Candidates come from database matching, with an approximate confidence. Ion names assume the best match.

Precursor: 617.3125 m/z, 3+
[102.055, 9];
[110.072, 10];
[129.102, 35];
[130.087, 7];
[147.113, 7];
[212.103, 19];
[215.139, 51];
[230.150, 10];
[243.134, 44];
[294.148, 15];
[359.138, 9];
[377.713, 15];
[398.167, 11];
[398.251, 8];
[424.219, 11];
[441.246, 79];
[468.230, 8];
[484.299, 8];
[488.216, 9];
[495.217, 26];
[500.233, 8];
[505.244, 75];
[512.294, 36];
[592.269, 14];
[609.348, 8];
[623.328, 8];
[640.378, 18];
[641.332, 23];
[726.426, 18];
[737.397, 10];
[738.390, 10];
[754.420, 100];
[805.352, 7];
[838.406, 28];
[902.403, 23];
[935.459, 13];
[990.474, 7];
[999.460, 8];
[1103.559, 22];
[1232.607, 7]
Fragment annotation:
- immonium E, 102.055
- y1-H2O, 129.102
- y1-NH3, 130.087
- y1, 147.113
- internal NP, 212.103
- a2, 215.139
- y2-CH4SO, 230.150
- b2, 243.134
- y2, 294.148
- internal PNM(ox), 359.138
- b6^2, 377.713
- internal PNAD, 398.167
- internal LQR, 398.251
- y4-CH4SO, 441.246
- y9-CH4SO^2, 468.230
- y4-NH3, 488.216
- internal PPNAD, 495.217
- y9^2, 500.233
- y4, 505.244
- internal LQRN, 512.294
- internal PPPNAD, 592.269
- b5, 640.378
- a6, 726.426
- b6-NH3, 737.397
- b6, 754.420
- y7, 805.352
- y8-CH4SO, 838.406
- y8, 902.403
- y9-CH4SO, 935.459
- y9, 999.460
Best hit: IELQRNPPPNADPNM(ox)K
Confidence: high, 99%
Molecular formula: C78H128N24O26S
Calculated monoisotopic mass: 1848.9152 Da
Protein match: Far upstream element-binding protein 1 (FUBP1, Q96AE4)
Residues: 410-425
Precursor neutral mass: 1848.916 Da

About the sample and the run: The biological material was derived from Homo sapiens. Experimental condition: material: primary fibroblasts; treatment: untreated control; extract: cytoplasmic fraction; method: LC-MS/MS data-dependent, Q Exactive, label-free. The protease here was trypsin. Fragmentation | HCD.